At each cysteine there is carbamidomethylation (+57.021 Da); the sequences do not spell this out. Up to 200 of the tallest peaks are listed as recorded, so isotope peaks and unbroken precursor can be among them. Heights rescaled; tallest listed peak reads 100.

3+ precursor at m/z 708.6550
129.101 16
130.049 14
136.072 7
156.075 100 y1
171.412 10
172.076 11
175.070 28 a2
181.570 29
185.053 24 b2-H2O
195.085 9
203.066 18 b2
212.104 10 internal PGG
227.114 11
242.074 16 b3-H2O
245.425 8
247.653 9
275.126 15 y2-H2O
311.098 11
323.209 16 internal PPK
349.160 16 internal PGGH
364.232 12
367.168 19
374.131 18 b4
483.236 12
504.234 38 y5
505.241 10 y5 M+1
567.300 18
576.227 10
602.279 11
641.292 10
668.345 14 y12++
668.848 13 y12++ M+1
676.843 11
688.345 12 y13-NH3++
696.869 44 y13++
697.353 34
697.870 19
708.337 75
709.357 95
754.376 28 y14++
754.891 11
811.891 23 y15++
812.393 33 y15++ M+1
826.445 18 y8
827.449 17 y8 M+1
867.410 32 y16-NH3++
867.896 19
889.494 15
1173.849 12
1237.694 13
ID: DSGNQDDGPQQRPPKPGGHH, probability 90%
Mods: none
Explained intensity: 51%
Source protein: Proline-rich protein 4 (PRR4, Q16378)
Measured neutral mass: 2122.943 Da
Order not shown by the fragments: D1-S2, G3-N4, P9-R12, P13-K15, P16-H19

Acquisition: The analysed material came from Homo sapiens. Experimental condition: material: tear fluid; extract: endogenous peptides (10 kDa filtrate). Peptides analyzed as is, no protease digest. Setup: Orbitrap Eclipse, HCD.